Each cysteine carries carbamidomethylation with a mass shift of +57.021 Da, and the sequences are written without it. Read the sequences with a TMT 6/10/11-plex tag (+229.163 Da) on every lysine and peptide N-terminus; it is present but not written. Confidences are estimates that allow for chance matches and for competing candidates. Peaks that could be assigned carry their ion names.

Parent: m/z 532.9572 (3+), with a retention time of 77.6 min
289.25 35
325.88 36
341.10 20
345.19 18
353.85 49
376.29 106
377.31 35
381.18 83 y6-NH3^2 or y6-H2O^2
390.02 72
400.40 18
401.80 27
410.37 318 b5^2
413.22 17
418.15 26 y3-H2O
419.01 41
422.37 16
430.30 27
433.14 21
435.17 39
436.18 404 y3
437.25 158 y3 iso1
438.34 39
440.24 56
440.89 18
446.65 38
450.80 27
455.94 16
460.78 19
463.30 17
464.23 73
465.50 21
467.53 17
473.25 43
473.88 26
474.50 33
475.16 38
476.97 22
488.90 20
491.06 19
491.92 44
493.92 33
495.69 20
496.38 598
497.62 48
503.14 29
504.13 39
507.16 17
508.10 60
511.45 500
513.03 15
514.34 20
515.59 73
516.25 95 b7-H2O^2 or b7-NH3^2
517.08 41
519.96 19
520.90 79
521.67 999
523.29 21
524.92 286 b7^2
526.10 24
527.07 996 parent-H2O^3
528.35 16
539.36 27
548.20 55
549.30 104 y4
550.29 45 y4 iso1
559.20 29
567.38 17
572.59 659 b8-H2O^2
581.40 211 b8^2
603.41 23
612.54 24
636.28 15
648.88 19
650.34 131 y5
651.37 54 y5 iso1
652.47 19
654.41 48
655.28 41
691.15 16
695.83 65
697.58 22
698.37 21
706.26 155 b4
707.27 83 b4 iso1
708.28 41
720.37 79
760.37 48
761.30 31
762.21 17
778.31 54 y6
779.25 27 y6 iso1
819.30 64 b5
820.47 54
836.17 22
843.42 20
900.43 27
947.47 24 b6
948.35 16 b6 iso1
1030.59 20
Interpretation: FEEALQTIFNR (0.99)
Modifications: only the fixed ones
Theoretical neutral mass: 1595.8510 Da
Observed mass: 1595.850 Da
Order not shown by the fragments: F1-A4, F9-R11

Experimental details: Organism: Homo sapiens. Doxycycline-induced AT1R-APEX cells, biotin-phenol/H2O2 labeling, TCA precipitation, streptavidin enrichment, LysC/trypsin on-bead digestion, SL-TMT labeling and pooling, Sep-Pak C18; Orbitrap Fusion / Fusion Lumos LC-MS/MS. Enzyme: trypsin. Fragmentation = CID. Fragment masses are of low resolution, good to about 0.5 m/z.